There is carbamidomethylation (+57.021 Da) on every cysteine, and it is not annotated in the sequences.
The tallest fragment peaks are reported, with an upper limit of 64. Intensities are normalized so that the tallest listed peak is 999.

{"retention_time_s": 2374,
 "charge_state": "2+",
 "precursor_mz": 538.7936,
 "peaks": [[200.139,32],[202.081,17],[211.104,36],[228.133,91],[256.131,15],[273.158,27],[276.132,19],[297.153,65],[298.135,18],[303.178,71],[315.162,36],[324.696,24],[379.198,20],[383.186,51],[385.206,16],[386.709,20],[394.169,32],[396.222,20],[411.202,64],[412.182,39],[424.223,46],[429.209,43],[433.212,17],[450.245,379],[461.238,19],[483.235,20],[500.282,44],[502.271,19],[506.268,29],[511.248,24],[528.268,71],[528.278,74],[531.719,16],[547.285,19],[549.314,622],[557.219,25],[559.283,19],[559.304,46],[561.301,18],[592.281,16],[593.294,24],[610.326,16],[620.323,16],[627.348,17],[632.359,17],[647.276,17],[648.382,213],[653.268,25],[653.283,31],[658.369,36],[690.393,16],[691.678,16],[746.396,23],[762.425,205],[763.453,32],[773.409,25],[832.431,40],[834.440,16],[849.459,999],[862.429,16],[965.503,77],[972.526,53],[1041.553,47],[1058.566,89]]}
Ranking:
#1 NLSNVVFAGR (confidence 99%)
Monoisotopic mass: 1075.5774 Da | Intensity explained: 72% | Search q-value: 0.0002 | Protein match: Glycosyltransferase (CCNA_00466, A0A0H3C5G9) | Position in protein: 286-295 | Precursor neutral mass: 1075.573 Da | Peptide ends: one end was not made by the enzyme | Order not shown by the fragments: N1-L2, A8-R10
Identified fragments: {"303.178": "y3", "450.245": "y4", "549.314": "y5", "648.382": "y6", "324.696": "y6^2", "762.425": "y7", "849.459": "y8", "228.133": "b2", "315.162": "b3", "429.209": "b4", "528.278": "b5", "627.348": "b6", "832.431": "y8-NH3", "297.153": "b3-H2O", "411.202": "b4-H2O", "412.182": "b4-NH3", "511.248": "b5-NH3", "200.139": "a2", "500.282": "a5", "202.081": "int SN", "276.132": "int FAG"}

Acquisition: Sample source (organism): Caulobacter vibrioides NA1000. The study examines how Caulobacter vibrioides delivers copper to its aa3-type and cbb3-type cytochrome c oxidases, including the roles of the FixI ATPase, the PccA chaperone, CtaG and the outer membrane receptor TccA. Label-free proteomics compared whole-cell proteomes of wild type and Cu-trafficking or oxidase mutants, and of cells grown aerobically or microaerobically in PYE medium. Sample conditions: strain: NA1000; material: whole cells. The peptides come from proteins digested with trypsin. The spectra were recorded on timsTOF Pro.